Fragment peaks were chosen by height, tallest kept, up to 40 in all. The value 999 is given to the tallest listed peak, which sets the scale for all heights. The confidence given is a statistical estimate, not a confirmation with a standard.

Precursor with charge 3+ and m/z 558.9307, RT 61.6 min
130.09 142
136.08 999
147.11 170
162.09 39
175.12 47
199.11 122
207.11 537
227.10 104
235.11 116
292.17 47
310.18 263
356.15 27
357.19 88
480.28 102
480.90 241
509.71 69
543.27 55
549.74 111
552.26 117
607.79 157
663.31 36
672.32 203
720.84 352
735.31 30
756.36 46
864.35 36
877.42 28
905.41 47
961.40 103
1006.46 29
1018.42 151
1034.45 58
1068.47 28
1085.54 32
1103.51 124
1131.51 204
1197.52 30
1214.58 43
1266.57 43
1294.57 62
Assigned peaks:
y1-NH3	130.09
imm(Y)	136.08
y1	147.11
internal PE-CO	199.11
a2	207.11
internal PE	227.10
b2	235.11
y2-H2O	292.17
y2	310.18
internal PEE	356.15
y4	480.28
y12+++	480.90
y9++	543.27
y10++	607.79
y11-H2O++	663.31
y11++	672.32
y12++	720.84
y13++	756.36
y9	1085.54
y10	1214.58
Ranked matches:
1. YAPEEGNRYDGIYK, 99%
Chemical formula: C75H107N19O25
Error: +1.0 ppm
Intensity explained: 72%
Bonds covered: 8 of 13
Source protein: E3 ubiquitin-protein ligase UHRF2 (Uhrf2, Q7TMI3)
Position in protein: 577-590
Order taken from the database: G6-D10, G11-I12

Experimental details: Biological source: Mus musculus. Cells lysed in BioID buffer; biotinylated proteins captured on streptavidin Dynabeads, washed, on-bead trypsin digestion overnight; peptides in 3% acetonitrile/0.1% formic acid analysed by LC-MS/MS on a Q Exactive HF. Sample conditions: strain: AML12; material: hepatocyte cell line cells; genotype: doxycycline-inducible Uhrf2-BioID; treatment: doxycycline + MG-132; dose: doxycycline 10 ug/ml, MG-132 5 uM; medium: DMEM, 10% FBS, 1% penicillin/streptomycin, 50 uM biotin; extract: streptavidin pull-down of biotinylated proteins. Proteolysis was carried out with trypsin. MS/MS acquired on Q Exactive HF.